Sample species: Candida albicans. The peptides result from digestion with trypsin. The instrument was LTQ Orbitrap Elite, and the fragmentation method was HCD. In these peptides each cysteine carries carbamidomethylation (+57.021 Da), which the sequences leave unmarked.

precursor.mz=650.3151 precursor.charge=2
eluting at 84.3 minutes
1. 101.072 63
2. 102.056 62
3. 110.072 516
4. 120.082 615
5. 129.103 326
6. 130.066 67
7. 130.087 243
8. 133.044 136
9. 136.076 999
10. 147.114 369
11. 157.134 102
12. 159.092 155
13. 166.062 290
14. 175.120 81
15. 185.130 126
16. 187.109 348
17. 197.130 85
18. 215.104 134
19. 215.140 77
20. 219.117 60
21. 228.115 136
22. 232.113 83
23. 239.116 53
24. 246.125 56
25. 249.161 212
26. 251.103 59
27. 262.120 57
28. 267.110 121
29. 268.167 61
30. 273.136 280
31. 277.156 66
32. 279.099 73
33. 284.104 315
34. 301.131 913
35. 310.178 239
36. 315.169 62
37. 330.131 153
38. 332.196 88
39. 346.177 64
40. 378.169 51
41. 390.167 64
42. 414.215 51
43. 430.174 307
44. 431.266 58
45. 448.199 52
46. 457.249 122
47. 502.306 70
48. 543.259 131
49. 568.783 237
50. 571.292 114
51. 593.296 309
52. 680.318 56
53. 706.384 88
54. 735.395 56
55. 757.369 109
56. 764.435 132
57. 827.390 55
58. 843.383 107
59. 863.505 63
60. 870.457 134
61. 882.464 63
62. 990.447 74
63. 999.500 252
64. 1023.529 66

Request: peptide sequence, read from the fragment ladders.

At charge 2+, a precursor m/z of 650.3151 gives a neutral mass of 1298.616 Da.

y-ion series, C-terminus onward, starting at 19.018 (water plus a proton):
y1 147.114: +128.096 = K
y2 310.178: +163.064 = Y
y3 457.249: +147.071 = F
y4 571.292: +114.043 = N
y5 757.369: +186.077 = W
y6 870.457: +113.088 = L/I
y7 999.500: +129.043 = E
Step from the final y ion to the whole peptide (MH+): 300.12 = a gap, perhaps H + Y, or N + W

b series | from N-terminus | start H+ (1.007):
b2 301.131: +300.124 = a gap, perhaps H + Y, or N + W
b3 430.174: +129.043 = E
b4 543.259: +113.085 = L/I
b6 843.383: +300.124 = a gap, perhaps H + Y, or N + W
b7 990.447: +147.064 = F
MH+ minus water minus the last b ion: 291.17 = a gap, perhaps K + Y

Reading, N- to C-terminus: {300.124}ELWNFYK (unresolved stretches are given as masses). Each L may be isoleucine.

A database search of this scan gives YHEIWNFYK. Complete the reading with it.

- YH: calculated 300.122, observed 300.124
The whole peptide comes to 1298.608 Da, against 1298.616 measured.

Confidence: high, 99%
Interpreted peaks: 147.114 is y1; 310.178 is y2; 457.249 is y3; 571.292 is y4; 757.369 is y5; 870.457 is y6; 999.500 is y7; 568.783 is y8^2; 301.131 is b2; 430.174 is b3; 543.259 is b4; 843.383 is b6; 990.447 is b7; 129.103 is y1-H2O; 130.087 is y1-NH3; 273.136 is a2; 239.116 is internal HE-CO; 262.120 is internal NF; 267.110 is internal HE; 414.215 is internal IWN; 448.199 is internal WNF; 102.056 is imm E; 110.072 is imm H; 120.082 is imm F; 136.076 is imm Y; 159.092 is imm W